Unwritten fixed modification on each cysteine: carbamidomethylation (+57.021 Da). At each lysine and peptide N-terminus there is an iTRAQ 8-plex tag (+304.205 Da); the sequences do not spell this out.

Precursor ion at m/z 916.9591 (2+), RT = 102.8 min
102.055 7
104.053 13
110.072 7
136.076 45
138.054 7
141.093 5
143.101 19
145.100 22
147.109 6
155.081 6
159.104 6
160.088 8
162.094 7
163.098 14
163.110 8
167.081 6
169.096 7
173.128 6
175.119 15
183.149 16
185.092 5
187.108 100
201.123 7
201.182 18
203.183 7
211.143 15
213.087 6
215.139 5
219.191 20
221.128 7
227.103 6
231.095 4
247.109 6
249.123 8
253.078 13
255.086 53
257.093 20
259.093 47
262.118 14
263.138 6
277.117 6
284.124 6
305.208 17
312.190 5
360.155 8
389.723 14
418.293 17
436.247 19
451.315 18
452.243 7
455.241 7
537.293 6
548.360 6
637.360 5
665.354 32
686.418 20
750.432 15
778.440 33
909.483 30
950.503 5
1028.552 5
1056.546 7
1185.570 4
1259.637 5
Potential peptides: {"MTQIMFETFNVPA": "99%"}
PTMs: only the fixed ones | Mass error: -6.5 ppm | Explained intensity: 32% | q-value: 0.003 | Measured neutral mass: 1831.904 Da | Stretches of unproven order: T8-V11, P12-A13
Assignments: 187.108 [y2 +PA], 436.247 [b1 +M], 537.293 [b2 +T], 665.354 [b3 +Q], 778.440 [b4 +I], 909.483 [b5 +M], 1056.546 [b6 +F], 1185.570 [b7 +E], 169.096 [y2-H2O], 637.360 [a3], 1028.552 [a6], 102.055 [immonium E], 104.053 [immonium M], 305.208 [tag ion]

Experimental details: Sample from Homo sapiens. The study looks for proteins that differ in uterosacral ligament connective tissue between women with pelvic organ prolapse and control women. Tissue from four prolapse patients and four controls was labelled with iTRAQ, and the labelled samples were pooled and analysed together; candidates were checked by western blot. Conditions of this sample: material: uterosacral ligament connective tissue. The peptides come from proteins digested with trypsin. Data acquired on Q Exactive.